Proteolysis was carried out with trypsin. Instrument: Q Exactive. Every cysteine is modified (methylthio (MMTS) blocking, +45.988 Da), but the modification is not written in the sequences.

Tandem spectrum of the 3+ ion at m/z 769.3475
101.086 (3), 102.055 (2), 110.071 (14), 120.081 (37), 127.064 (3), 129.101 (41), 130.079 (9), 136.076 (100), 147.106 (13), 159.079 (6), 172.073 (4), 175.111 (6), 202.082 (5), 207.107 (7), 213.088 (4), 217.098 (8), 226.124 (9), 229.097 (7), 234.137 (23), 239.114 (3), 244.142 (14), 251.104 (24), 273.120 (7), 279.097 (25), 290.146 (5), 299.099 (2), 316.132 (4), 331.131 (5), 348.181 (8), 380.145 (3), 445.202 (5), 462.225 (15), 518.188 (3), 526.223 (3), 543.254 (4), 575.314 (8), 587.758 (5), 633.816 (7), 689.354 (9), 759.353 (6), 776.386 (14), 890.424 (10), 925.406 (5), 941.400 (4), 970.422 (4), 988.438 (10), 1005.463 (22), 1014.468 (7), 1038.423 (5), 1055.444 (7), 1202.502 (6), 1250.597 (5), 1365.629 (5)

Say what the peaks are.
- 348.181: y3+ +NSK
- 462.225: y4+ +N
- 575.314: y5+ +L
- 689.354: y6+ +N
- 776.386: y7+ +S
- 890.424: y8+ +N
- 1005.463: y9+ +D
- 1365.629: y12+ +NFV
- 1014.468: y18++
- 279.097: b2+ +YD
- 380.145: b3+ +T
- 941.400: b8+
- 1055.444: b9+ +N
- 1202.502: b10+ +F
- 129.101: y1-H2O+
- 445.202: y4-NH3+
- 759.353: y7-NH3+
- 988.438: y9-NH3+
- 1038.423: b9-NH3+
- 251.104: a2+
- 172.073: internal GN
- 202.082: internal NS
- 273.120: internal TGN
- 120.081: imm(F)
- 136.076: imm(Y)

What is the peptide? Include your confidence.
#1 YDTGNFDKNFVDNSNLNNSK | 0.99

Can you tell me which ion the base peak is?
For m/z 136.076, the assignment is imm(Y): the immonium ion of tyrosine.

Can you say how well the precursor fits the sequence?
By calculation the m/z is 769.3488, which means an error of -1.8 ppm.

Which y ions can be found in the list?
y3, y4, y5, y6, y7, y8, y9, y12 and y18.